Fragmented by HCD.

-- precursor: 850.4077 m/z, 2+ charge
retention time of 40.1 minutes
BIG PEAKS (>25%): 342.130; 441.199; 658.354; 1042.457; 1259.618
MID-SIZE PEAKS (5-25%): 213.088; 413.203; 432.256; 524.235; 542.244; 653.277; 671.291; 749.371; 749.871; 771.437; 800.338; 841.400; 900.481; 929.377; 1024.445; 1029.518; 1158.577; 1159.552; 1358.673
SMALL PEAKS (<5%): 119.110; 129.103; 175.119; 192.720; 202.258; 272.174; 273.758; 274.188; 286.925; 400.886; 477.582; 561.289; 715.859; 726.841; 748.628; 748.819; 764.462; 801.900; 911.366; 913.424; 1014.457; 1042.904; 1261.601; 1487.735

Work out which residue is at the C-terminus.
Arginine [R].

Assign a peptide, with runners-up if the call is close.
PDEVTEEELPEGTVR (prob. 99%)

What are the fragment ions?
{"y1": 175.119, "b2": 213.088, "y2": 274.188, "b3": 342.130, "a4": 413.203, "y4": 432.256, "b4": 441.199, "b5-H2O": 524.235, "b5": 542.244, "b6-H2O": 653.277, "y6": 658.354, "b6": 671.291, "y7": 771.437, "b7": 800.338, "p-H2O++": 841.400, "y8": 900.481, "b8-H2O": 911.366, "b8": 929.377, "b9-H2O": 1024.445, "y9": 1029.518, "b9": 1042.457, "y10": 1158.577, "y11": 1259.618, "y12": 1358.673, "y13": 1487.735}

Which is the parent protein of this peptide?
Glycosyl-phosphatidylinositol-anchored molecule-like protein (GML, Q99445), residues 124 to 138.

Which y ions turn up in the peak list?
y1, y2, y4, y6, y7, y8, y9, y10, y11, y12 and y13.